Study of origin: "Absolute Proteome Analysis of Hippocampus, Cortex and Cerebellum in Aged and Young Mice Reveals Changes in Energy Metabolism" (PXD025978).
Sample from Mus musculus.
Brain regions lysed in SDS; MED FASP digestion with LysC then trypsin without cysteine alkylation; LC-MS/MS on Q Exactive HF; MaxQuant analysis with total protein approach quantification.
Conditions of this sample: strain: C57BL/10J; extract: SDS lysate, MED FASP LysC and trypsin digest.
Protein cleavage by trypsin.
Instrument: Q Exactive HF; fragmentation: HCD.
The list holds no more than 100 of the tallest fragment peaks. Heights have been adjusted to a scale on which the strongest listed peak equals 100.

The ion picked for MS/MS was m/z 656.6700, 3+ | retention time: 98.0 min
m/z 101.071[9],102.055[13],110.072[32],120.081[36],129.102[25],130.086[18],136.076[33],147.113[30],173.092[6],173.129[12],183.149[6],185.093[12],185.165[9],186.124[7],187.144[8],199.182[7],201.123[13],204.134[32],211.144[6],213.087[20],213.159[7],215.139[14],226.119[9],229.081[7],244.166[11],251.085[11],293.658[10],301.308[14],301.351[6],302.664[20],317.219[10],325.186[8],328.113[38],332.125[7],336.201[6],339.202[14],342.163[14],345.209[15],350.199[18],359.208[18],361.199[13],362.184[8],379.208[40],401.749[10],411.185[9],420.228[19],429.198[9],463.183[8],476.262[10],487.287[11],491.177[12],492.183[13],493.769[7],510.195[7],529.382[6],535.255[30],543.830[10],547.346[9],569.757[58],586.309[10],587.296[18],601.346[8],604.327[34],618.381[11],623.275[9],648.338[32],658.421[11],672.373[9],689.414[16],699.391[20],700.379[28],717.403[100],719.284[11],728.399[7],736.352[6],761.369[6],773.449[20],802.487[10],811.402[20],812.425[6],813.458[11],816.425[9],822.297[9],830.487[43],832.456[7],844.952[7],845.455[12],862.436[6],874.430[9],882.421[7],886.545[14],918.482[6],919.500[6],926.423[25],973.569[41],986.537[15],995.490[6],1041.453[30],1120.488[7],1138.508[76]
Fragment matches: 147.113 y1 +K; 204.134 y2 +G; 317.219 y3 +L; 420.228 y4 +C; 535.255 y5 +D; 648.338 y6 +L; 811.402 y7 +Y; 926.423 y8 +D; 1041.453 y9 +D; 1138.508 y10 +P; 569.757 y10^2; 379.208 b3 +QLH; 476.262 b4 +P; 302.664 b5^2 +Q; 717.403 b6 +L; 359.208 b6^2; 830.487 b7 +L; 129.102 y1-H2O; 130.086 y1-NH3; 186.124 y2-H2O; 1120.488 y10-H2O; 361.199 b3-H2O; 362.184 b3-NH3; 586.309 b5-H2O; 587.296 b5-NH3; 293.658 b5-H2O^2; 699.391 b6-H2O; 700.379 b6-NH3; 350.199 b6-H2O^2; 813.458 b7-NH3; 101.071 a1; 689.414 a6; 183.149 internal LP-CO; 185.093 internal PD-CO; 211.144 internal LP; 213.087 internal PD; 226.119 internal PQ; 328.113 internal PDD; 332.125 internal LDC; 339.202 internal PQL; 491.177 internal PDDY; 719.284 internal PDDYLD; 110.072 immonium H; 136.076 immonium Y
Sequence: QLHPQLLPDDYLDCLGK
Confidence: high
Modified residues: none; Intensity explained: 63%; Bond coverage: 14 of 16; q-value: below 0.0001; Taxon: Mus musculus; Order not fixed by the main ion series: Q1-H3
Likely co-fragmented peptide: EQDHIIIIPRGLSFSEATASTLVK, charge 4, m/z 657.11; its peaks: 510.195 b4; 547.346 y5; 618.381 y6; 623.275 b5